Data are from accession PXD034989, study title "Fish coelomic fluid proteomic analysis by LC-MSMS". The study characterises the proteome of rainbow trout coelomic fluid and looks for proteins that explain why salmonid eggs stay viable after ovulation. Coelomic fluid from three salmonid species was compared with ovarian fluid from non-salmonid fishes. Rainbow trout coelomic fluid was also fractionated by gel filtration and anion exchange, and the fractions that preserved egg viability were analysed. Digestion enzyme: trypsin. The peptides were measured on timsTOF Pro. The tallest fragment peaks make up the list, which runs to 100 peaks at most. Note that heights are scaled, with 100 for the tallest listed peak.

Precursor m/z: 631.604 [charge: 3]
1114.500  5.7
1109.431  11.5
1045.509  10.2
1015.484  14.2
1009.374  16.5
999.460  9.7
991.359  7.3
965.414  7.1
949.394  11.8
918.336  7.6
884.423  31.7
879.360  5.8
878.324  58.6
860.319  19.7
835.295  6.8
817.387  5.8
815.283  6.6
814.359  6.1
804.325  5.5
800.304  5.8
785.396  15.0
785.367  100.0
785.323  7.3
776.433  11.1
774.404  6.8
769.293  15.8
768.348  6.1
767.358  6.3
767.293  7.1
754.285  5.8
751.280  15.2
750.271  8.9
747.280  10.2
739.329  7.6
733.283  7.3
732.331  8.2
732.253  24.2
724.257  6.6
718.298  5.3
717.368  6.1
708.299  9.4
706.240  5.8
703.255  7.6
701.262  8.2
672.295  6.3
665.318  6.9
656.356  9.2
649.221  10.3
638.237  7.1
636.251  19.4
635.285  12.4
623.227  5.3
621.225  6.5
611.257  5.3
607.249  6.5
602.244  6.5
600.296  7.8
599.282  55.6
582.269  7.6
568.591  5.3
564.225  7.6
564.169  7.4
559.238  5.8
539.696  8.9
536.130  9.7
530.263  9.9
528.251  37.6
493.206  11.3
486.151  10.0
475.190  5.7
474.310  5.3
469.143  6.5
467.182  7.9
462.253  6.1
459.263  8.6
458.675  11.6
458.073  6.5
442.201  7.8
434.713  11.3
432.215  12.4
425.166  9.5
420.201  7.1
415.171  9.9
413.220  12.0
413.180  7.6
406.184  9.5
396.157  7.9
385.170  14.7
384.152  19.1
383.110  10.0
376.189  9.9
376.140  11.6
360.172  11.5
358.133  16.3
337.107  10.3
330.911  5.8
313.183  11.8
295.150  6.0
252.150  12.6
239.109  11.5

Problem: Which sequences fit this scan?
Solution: MC[+57.0215]GHYTQMVWADTHR [confident, 99%]

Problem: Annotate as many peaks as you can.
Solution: 295.15 (y2-NH3) | 413.22 (y3) | 486.15 (b4) | 528.25 (y4) | 582.27 (y5-NH3) | 599.28 (y5) | 621.23 (a5) | 649.22 (b5) | 732.25 (b6-H2O) | 750.27 (b6) | 767.36 (y6-H2O) | 768.35 (y6-NH3) | 785.37 (y6) | 860.32 (b7-H2O) | 878.32 (b7) | 884.42 (y7) | 991.36 (b8-H2O) | 1009.37 (b8) | 1015.48 (y8)

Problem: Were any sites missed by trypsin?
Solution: None.